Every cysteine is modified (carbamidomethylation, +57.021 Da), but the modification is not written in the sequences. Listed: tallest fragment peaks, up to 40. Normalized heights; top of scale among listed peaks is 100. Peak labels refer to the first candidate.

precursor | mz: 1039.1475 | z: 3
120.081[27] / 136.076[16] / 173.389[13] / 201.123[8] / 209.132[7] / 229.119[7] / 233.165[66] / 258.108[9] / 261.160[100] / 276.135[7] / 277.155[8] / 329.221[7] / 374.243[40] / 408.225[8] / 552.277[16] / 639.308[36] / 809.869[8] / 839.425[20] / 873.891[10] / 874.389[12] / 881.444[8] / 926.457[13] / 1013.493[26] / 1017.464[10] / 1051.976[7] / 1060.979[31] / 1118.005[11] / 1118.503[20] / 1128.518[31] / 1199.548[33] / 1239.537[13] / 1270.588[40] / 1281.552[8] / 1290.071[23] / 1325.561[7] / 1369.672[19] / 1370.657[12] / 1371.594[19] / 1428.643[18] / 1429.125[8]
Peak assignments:
y3 +NFK	408.225
y5 +GS	552.277
y6 +S	639.308
y8 +SI	839.425
y9 +S	926.457
y10 +S	1013.493
y11 +D	1128.518
y12 +A	1199.548
y13 +A	1270.588
y14 +V	1369.672
y20++	1060.979
y21++ +N	1118.005
y23++ +NE	1239.537
y24++ +T	1290.071
y25++ +Y	1371.594
b2 +FL	261.160
b3 +L	374.243
b7	881.444
y2-NH3	277.155
y20-H2O++	1051.976
y24-NH3++	1281.552
a2	233.165
internal SI	201.123
internal AAD	258.108
internal FQ	276.135
Imm-F	120.081
Imm-Y	136.076
y21++ isotope	1118.503
What it could be:
- FLLYTNENPNNFQEVAADSSSISGSNFK plus a sodium ion in place of a proton (+21.982 Da), site not determined [90%]
Measured neutral mass: 3114.421 Da

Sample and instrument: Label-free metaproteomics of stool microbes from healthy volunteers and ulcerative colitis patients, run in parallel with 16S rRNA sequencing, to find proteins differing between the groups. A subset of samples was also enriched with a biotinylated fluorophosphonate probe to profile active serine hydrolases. Cleavage enzyme: trypsin. Instrument: Orbitrap Fusion; fragmentation: HCD.